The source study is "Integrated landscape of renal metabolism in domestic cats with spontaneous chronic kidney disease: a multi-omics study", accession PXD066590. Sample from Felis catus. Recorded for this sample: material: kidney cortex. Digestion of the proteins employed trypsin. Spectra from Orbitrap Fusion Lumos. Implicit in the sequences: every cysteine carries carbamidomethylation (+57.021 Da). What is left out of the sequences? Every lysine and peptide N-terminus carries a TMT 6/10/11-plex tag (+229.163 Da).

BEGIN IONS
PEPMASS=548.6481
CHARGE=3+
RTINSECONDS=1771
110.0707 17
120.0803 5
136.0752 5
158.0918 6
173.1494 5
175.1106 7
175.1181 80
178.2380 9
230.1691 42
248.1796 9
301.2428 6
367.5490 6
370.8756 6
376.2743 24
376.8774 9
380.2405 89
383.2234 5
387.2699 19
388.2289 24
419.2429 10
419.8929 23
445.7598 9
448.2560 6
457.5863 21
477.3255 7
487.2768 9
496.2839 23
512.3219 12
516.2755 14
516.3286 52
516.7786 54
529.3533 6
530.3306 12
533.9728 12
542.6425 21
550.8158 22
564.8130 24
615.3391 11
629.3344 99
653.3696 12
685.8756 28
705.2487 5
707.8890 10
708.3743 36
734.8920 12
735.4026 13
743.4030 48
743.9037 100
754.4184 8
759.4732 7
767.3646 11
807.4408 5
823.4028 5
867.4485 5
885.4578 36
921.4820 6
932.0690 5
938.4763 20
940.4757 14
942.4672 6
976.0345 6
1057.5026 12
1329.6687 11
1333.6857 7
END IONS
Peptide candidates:
1) KGDMTHELVR 99%
Molecular formula: C65[13C]8H124N18[15N]2O20S
Monoisotopic mass: 1642.9231 Da
Error: -0.4 ppm
Backbone bonds with an ion: 8 of 9
Protein's organism: Felis catus
Measured neutral mass: 1642.922 Da
Annotated peaks: 175.1181 -> y1 +R | 387.2699 -> y3 +LV | 653.3696 -> y5 +HE | 754.4184 -> y6 +T | 885.4578 -> y7 +M | 1057.5026 -> y9 +GD | 759.4732 -> b3 +KGD | 380.2405 -> b3++ | 445.7598 -> b4++ +M | 496.2839 -> b5++ +T | 564.8130 -> b6++ +H | 629.3344 -> b7++ +E | 685.8756 -> b8++ +L | 735.4026 -> b9++ +V | 158.0918 -> y1-NH3 | 867.4485 -> y7-H2O | 487.2768 -> b5-H2O++ | 542.6425 -> p-H2O+++ | 110.0707 -> imm(H) | 230.1691 -> tag ion